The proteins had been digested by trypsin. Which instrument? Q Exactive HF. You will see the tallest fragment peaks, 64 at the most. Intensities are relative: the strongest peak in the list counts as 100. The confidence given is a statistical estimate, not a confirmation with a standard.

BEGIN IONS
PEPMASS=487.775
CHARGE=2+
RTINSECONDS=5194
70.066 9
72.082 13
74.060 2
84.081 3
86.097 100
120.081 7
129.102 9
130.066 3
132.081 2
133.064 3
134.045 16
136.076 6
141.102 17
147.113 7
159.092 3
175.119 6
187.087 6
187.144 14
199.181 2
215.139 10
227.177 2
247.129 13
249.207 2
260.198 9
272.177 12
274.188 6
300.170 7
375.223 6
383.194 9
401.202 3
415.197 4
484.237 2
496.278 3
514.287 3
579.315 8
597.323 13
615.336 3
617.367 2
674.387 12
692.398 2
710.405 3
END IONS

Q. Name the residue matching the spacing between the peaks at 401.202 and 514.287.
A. The difference is 113.085, which corresponds to leucine or isoleucine (L/I), residue mass 113.084.

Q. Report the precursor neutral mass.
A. (m/z − 1.00728) × 2 = 973.535 Da.

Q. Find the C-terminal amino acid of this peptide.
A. Aspartate, symbol D.

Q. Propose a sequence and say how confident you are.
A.
- TLADLTLLD, 0.99

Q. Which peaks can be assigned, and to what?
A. 134.045 -> y(1) | 247.129 -> y(2) | 215.139 -> b(2) | 401.202 -> b(4) | 514.287 -> b(5) | 615.336 -> b(6) | 383.194 -> b(4)-H2O | 496.278 -> b(5)-H2O | 597.323 -> b(6)-H2O | 710.405 -> b(7)-H2O | 74.060 -> a(1) | 187.144 -> a(2) | 199.181 -> int(LL-CO) | 227.177 -> int(LL) | 86.097 -> imm L/I

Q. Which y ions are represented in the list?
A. y1 and y2.

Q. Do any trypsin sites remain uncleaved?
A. Missed cleavages: none.